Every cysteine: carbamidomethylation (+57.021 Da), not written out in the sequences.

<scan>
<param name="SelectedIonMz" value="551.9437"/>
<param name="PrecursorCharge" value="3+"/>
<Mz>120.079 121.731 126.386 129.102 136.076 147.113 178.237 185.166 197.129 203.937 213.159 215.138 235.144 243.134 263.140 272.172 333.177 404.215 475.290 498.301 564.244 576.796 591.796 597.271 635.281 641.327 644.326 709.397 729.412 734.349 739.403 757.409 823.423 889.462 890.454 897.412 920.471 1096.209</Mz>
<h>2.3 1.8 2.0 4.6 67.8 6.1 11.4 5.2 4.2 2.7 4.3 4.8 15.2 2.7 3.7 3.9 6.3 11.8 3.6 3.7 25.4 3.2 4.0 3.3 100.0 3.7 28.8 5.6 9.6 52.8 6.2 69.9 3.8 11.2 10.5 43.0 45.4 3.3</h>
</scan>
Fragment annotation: 147.113 y1; 333.177 y3; 404.215 y4; 564.244 y5; 635.281 y6; 734.349 y7; 897.412 y8; 644.326 b6; 757.409 b7; 920.471 b8; 129.102 y1-H2O; 739.403 b7-H2O; 729.412 a7; 215.138 internal LE-CO; 235.144 internal YV-CO; 243.134 internal LE; 263.140 internal YV; 136.076 Imm-Y
Candidate: KLETDGIYVACAGEK
Certainty: 0.99
Modified residues: only the fixed ones
Elemental formula: C71H116N18O25S
Calculated monoisotopic mass: 1652.8080 Da
Bond coverage: 8 of 14
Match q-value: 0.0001
Protein match: Transducin beta-like protein 3 (LOC113492152, A0A7E5VAH3)
Position in protein: 255-269
Organism: Trichoplusia ni
Measured neutral mass: 1652.809 Da

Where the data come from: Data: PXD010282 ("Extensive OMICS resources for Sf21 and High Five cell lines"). The study's record names Spodoptera frugiperda and Trichoplusia ni. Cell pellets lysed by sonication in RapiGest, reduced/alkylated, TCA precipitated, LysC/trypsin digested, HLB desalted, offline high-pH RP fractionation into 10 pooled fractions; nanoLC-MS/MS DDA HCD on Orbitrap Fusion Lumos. Sample conditions: strain: High Five; material: cells; extract: tryptic peptides, high pH reversed-phase prefractionated; method: MaxQuant Andromeda peak list, HCD FTMS. The protease here was trypsin. Fragment peaks have been charge-reduced to 1+ wherever their charge could be determined.